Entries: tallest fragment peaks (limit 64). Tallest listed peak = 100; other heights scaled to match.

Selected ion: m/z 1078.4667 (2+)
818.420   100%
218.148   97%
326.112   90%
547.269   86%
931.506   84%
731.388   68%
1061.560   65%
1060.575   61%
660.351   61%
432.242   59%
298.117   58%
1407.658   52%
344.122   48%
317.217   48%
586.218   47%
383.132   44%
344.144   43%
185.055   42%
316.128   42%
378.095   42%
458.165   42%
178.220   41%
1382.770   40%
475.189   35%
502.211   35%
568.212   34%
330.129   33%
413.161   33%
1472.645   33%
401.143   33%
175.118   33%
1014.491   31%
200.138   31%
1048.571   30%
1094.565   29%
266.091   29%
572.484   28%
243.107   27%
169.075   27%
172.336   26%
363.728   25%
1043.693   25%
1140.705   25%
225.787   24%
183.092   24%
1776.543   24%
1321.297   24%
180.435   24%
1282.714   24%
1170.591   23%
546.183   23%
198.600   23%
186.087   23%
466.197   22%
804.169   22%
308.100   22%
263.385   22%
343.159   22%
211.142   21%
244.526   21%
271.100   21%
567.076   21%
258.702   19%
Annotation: 218.148 (y2), 317.217 (y3), 432.242 (y4), 547.269 (y5), 660.351 (y6), 731.388 (y7), 818.420 (y8), 931.506 (y9), 1094.565 (y10), 344.122 (b2), 401.143 (b3), 458.165 (b4), 586.218 (b5), 200.138 (y2-H2O), 1407.658 (y13-CH4SO), 326.112 (b2-H2O), 383.132 (b3-H2O), 568.212 (b5-H2O), 316.128 (a2), 186.087 (GQ internal), 243.107 (GGQ internal), 330.129 (DDV internal), 344.144 (IDD internal), 378.095 (M[+15.9949]DD internal)
Putative IDs:
* [+42.0106]-DWGGQVM[+15.9949]DDYLSAIDDVAK (prob. 90%)
Modifications: acetylation on the N-terminus and oxidation on M7
Calculated mass: 2154.9416 Da
Precursor error: -10.5 ppm
Intensity explained: 52%
Bonds covered: 13 of 18
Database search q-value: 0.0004
Organism: Flavobacterium johnsoniae
Observed mass: 2154.919 Da

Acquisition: The biological source of the sample is Flavobacterium johnsoniae UW101. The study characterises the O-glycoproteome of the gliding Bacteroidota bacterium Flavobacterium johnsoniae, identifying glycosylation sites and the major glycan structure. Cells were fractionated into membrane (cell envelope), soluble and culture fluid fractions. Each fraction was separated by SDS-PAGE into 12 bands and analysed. Experimental condition: strain: UW101; material: soluble fraction; extract: SDS-PAGE gel bands, trypsin digest. Protein cleavage by trypsin. Acquired on Orbitrap Fusion Lumos.